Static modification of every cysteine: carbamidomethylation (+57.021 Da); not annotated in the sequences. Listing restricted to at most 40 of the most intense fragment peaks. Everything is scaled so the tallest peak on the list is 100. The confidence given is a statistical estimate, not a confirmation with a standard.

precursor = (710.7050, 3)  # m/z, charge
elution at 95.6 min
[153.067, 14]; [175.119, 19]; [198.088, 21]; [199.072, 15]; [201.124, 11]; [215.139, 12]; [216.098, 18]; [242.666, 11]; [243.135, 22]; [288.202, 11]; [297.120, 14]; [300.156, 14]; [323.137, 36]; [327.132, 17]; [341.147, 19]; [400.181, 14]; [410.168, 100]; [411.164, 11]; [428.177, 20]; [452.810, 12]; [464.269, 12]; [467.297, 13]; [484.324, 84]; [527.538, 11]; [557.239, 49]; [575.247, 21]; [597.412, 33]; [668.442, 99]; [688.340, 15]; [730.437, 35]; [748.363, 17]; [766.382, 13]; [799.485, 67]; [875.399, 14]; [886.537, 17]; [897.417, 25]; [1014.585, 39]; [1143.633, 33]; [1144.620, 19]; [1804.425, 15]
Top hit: [Gln->pyro-Glu]-QTQSFLEGIESQMALPVLR, confident
Formula: C94H152N24O30S; Precursor mass error: +4.9 ppm; Share of listed intensity explained: 75%; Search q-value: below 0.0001
Assignments: y1 (175.119) | y2 (288.202) | y4 (484.324) | y4++ (242.666) | y5 (597.412) | y6 (668.442) | y7 (799.485) | y8++ (464.269) | y9 (1014.585) | y10 (1143.633) | b3 (341.147) | b4 (428.177) | b5 (575.247) | b6 (688.340) | y4-NH3 (467.297) | b3-H2O (323.137) | b4-H2O (410.168) | b5-H2O (557.239) | a4 (400.181) | internal QS-H2O (198.088) | internal LE-CO (215.139) | internal QS (216.098) | internal LE (243.135) | internal LEG (300.156)

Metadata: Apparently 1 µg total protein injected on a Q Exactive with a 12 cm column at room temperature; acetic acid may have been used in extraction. Protease used: trypsin. Tandem mass spectra were obtained by HCD.